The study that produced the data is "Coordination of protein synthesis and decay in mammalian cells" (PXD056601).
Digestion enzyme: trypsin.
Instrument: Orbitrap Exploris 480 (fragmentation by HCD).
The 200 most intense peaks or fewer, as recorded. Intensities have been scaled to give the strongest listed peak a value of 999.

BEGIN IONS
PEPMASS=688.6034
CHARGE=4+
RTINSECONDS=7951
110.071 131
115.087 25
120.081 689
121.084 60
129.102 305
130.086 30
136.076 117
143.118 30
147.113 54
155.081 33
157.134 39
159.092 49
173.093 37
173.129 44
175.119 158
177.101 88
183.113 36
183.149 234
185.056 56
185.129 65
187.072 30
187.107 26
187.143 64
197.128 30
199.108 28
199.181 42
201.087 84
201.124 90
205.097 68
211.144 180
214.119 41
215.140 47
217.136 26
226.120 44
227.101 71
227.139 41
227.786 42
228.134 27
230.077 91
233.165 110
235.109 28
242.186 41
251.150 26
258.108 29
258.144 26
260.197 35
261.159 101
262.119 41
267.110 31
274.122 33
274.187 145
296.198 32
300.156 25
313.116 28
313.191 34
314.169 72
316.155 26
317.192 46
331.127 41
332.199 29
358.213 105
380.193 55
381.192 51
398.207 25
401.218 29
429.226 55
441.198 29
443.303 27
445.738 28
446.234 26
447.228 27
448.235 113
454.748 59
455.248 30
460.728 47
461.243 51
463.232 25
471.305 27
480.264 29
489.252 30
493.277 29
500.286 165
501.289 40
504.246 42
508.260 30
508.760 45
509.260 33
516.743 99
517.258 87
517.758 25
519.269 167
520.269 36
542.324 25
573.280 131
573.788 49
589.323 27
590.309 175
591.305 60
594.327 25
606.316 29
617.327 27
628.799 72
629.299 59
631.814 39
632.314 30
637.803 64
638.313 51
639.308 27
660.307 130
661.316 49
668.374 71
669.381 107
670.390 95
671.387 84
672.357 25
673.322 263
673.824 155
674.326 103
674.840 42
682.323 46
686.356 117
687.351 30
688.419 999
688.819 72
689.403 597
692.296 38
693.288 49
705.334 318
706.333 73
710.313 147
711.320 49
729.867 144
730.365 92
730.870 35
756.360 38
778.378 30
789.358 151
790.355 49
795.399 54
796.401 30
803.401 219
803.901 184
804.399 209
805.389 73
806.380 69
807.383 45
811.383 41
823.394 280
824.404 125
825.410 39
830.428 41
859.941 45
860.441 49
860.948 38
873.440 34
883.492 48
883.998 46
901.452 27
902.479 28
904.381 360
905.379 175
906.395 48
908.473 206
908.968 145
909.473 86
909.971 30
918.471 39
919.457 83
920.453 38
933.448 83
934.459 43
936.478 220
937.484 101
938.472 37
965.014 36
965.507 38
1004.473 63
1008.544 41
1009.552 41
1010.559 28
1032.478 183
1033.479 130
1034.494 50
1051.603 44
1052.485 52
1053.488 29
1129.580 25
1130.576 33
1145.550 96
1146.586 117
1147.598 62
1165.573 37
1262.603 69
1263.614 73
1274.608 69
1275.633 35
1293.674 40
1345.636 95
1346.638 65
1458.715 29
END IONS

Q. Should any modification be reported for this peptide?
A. Yes, the peptide has deamidation on Q14 and carbamidomethylation on C19.

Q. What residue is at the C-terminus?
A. Residue: arginine (R).

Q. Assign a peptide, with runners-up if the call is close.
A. DNTIEHLLPLFLAQ[+0.9840]LKDEC[+57.0215]PEVR - firm

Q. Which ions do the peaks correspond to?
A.
- 110.071: immonium H
- 120.081: immonium F
- 121.084: immonium F M+1
- 157.134: internal-LA-CO
- 173.093: internal-AQ[+0.9840]-CO
- 175.119: y1+
- 183.149: internal-LP-CO
- 185.129: internal-LA
- 187.143: internal-TI-CO
- 197.128: internal-TI-H2O
- 199.108: internal-PE-CO
- 201.087: internal-AQ[+0.9840]
- 211.144: internal-LP
- 215.140: internal-TI
- 227.101: internal-PE
- 230.077: b2+
- 233.165: internal-LF-CO
- 242.186: internal-LK
- 251.150: internal-HL
- 261.159: internal-LF
- 267.110: internal-EH
- 274.187: y2+
- 313.116: b3-H2O+
- 314.169: internal-LAQ[+0.9840]
- 331.127: b3+
- 332.199: internal-FLA
- 358.213: internal-PLF
- 380.193: internal-IEH
- 461.243: internal-FLAQ[+0.9840]
- 493.277: internal-IEHL
- 500.286: y4+
- 501.289: y4+ M+1
- 508.260: b9-H2O++
- 508.760: b9-NH3++
- 509.260: b9-NH3++ M+1
- 516.743: y8++
- 573.280: y9++
- 628.799: y10-H2O++
- 629.299: y10-H2O++ M+1
- 637.803: y10++
- 660.307: y5+
- 661.316: y5+ M+1
- 673.322: y11++
- 673.824: y11++ M+1
- 674.326: y11++ M+2
- 692.296: b6-H2O+
- 693.288: b6-NH3+
- 710.313: b6+
- 711.320: b6+ M+1
- 729.867: y12++
- 730.365: y12++ M+1
- 730.870: y12++ M+2
- 789.358: y6+
- 790.355: y6+ M+1
- 795.399: a7+
- 796.401: a7+ M+1
- 803.401: y13++
- 803.901: y13++ M+1
- 804.399: y13++ M+2
- 805.389: b7-H2O+
- 806.380: b7-NH3+
- 807.383: b7-NH3+ M+1
- 823.394: b7+
- 824.404: b7+ M+1
- 825.410: b7+ M+2
- 859.941: y14++
- 860.441: y14++ M+1
- 860.948: y14++ M+2
- 904.381: y7+
- 905.379: y7+ M+1
- 908.473: y15++
- 908.968: y15++ M+1
- 909.473: y15++ M+2
- 909.971: y15++ M+3
- 918.471: b8-H2O+
- 919.457: b8-NH3+
- 920.453: b8-NH3+ M+1
- 936.478: b8+
- 937.484: b8+ M+1
- 965.014: y16++
- 1032.478: y8+
- 1033.479: y8+ M+1
- 1129.580: b10-NH3+
- 1130.576: b10-NH3+ M+1
- 1145.550: y9+
- 1274.608: y10+
- 1293.674: b11+
- 1345.636: y11+
- 1346.638: y11+ M+1
- 1458.715: y12+